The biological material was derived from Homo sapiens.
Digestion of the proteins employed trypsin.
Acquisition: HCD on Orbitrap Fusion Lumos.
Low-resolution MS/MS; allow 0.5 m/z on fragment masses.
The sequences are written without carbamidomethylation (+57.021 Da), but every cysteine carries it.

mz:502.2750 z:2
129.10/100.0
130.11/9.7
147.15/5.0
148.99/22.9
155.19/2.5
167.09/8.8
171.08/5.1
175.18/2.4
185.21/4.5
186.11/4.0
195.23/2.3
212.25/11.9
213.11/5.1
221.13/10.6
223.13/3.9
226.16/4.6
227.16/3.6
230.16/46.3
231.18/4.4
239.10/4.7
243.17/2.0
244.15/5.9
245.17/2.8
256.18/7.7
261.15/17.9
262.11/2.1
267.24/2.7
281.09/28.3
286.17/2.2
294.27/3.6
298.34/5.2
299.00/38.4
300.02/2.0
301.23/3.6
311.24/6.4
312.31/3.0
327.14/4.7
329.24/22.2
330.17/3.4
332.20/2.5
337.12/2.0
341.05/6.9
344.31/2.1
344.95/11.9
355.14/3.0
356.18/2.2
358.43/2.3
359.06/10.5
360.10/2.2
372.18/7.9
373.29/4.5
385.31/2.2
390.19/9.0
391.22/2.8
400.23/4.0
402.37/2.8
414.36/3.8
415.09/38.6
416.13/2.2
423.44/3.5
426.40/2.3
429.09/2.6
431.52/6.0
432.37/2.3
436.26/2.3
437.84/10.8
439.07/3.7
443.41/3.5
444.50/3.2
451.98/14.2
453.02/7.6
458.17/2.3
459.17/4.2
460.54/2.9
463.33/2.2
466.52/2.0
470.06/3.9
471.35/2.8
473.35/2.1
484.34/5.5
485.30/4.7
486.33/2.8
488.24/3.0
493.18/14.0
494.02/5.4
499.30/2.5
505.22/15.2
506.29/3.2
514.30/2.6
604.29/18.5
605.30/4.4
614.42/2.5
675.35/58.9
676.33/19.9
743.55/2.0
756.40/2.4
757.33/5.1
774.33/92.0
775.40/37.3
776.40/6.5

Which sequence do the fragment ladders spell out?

A neutral mass of 1002.535 Da follows from the precursor at m/z 502.2750 with charge 2+.

y series, reading in from the C-terminus, initial value water plus a proton (19.018):
y1 147.15: +128.13 = K/Q
y2 261.15: +114.00 = N
y3 390.19: +129.04 = E
y4 505.22: +115.03 = D
y5 604.29: +99.07 = V
y6 675.35: +71.06 = A
y7 774.33: +98.98 = V
Interval from the last y ion to the full peptide (MH+): 229.21 = a gap that could be D + N, or K/Q + T

b series from the N-terminal end, starting value H+ (1.007):
b2 230.16: +229.15 = a gap that could be D + N, or K/Q + T
b3 329.24: +99.08 = V
b4 400.23: +70.99 = A
b5 499.30: +99.07 = V
b6 614.42: +115.12 = D
Step from the last b ion to MH+ less water: 371.11 = a gap, left open

Result: [229.15]VAVDEN(K/Q), incomplete where a mass is shown.

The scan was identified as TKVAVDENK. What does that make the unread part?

Gap 229.15 -> TK (229.143)
Total: 1002.535 Da calculated, 1002.535 Da from the precursor.

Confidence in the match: firm
Identified fragments:
147.15,y1
261.15,y2
390.19,y3
505.22,y4
604.29,y5
675.35,y6
774.33,y7
451.98,y8(2+)
230.16,b2
329.24,b3
400.23,b4
499.30,b5
614.42,b6
129.10,y1-H2O
243.17,y2-H2O
488.24,y4-NH3
756.40,y7-H2O
757.33,y7-NH3
212.25,b2-H2O
311.24,b3-H2O
301.23,a3
493.18,prec-H2O(2+)
391.22,y3 13C
506.29,y4 13C
605.30,y5 13C
676.33,y6 13C
775.40,y7 13C